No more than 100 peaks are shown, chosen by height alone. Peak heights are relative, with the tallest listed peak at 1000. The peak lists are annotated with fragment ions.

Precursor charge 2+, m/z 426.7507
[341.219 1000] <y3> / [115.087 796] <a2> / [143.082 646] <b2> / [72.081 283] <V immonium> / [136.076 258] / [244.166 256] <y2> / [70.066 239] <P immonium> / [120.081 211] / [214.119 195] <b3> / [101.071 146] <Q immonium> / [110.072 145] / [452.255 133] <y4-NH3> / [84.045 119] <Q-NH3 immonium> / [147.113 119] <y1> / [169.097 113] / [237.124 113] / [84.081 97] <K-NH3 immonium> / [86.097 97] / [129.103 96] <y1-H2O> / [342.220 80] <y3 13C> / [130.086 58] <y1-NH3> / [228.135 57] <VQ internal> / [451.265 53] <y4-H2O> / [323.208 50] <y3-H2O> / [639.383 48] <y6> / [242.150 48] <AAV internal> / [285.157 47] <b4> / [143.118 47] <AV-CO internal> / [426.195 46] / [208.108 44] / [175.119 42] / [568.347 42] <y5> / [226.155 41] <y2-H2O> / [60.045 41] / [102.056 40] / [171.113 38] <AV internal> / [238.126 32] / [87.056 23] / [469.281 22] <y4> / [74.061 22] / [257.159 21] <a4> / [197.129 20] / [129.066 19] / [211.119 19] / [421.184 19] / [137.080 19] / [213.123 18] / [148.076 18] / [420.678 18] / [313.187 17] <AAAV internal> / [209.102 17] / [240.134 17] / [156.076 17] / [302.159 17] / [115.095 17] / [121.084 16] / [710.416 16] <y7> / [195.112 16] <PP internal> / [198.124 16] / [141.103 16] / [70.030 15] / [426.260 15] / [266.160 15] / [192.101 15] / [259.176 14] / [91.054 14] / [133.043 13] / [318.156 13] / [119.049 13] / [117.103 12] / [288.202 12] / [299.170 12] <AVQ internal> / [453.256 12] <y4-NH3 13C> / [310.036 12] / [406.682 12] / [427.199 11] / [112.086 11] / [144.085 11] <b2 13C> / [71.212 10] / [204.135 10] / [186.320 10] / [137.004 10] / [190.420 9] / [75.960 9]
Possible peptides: {"AAAAVQPPK": "very high, 99%"}
Explained intensity: 73%
Cleavages seen: 7 of 8
From protein: RGG repeats nuclear RNA binding protein C (RGGC, Q9LVT8)
Location: 31-39
Precursor neutral mass: 851.487 Da
Residues the ladder does not order: none

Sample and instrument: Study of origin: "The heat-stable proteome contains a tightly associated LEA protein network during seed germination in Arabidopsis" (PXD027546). Biological source: Arabidopsis thaliana. The study follows Arabidopsis seed germination over 72 hours, from dry seed through 24, 36, 48, 60 and 72 hours after imbibition. It focuses on the heat-stable proteome, including late embryogenesis abundant proteins, alongside primary metabolites. Three biological replicates per time point were used for proteomics. Conditions of this sample: strain: Col-0; genotype: wild type; extract: heat-stable protein fraction. Peptides were produced with trypsin as the protease. MS instrument: Q Exactive HF | fragmentation: HCD.